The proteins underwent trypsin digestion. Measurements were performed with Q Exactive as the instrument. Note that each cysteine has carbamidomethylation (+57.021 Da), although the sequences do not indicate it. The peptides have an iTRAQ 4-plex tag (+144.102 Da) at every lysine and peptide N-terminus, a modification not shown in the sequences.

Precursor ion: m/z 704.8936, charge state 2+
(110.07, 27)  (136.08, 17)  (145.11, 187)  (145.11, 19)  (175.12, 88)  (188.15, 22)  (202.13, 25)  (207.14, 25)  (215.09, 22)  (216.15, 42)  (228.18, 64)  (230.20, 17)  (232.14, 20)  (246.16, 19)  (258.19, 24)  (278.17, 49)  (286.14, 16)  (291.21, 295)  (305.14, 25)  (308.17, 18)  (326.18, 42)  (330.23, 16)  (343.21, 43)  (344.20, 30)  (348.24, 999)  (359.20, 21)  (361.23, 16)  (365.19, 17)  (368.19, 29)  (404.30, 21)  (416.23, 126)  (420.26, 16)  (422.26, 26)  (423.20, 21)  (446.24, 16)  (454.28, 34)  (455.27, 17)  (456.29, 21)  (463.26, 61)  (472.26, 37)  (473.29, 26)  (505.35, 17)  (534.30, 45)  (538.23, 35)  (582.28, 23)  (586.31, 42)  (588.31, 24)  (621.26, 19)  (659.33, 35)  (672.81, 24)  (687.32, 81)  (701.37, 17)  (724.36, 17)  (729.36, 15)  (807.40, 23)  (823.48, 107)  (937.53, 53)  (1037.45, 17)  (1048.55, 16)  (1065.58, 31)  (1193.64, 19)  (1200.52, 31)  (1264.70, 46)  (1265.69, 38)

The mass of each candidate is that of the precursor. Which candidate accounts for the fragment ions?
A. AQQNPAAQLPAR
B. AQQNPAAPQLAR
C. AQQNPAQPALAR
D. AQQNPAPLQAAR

A, namely AQQNPAAQLPAR. Count of matched b and y ions: 12 for A, 10 for B, 10 for C and 10 for D.

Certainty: 0.99
Assignments:
175.12 → y1
246.16 → y2
343.21 → y3
456.29 → y4
823.48 → y8
937.53 → y9
1065.58 → y10
1193.64 → y11
216.15 → b1
344.20 → b2
472.26 → b3
586.31 → b4
326.18 → y3-NH3
1048.55 → b9-H2O
188.15 → a1
145.11 → intact tag